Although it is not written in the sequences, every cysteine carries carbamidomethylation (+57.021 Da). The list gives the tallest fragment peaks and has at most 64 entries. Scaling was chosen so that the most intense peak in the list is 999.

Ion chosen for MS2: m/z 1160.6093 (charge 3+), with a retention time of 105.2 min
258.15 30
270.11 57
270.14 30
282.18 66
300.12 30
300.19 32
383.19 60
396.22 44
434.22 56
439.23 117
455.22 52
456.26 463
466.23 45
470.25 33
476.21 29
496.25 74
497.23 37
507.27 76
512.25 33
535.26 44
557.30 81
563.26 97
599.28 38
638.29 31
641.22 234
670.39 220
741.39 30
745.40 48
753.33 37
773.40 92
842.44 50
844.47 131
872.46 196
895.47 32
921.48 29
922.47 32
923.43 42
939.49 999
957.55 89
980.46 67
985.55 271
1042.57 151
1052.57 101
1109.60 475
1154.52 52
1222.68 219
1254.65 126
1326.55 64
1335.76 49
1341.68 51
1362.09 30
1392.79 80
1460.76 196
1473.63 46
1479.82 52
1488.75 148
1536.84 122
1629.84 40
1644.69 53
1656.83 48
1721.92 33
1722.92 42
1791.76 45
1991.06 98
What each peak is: none
Peptide call: no reliable match

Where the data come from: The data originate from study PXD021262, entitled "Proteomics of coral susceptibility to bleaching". Experimental condition: organism: Montipora capitata; material: coral tissue and skeletal matrix. Protein cleavage by trypsin. Fragmentation was carried out by HCD, with Q Exactive as the instrument.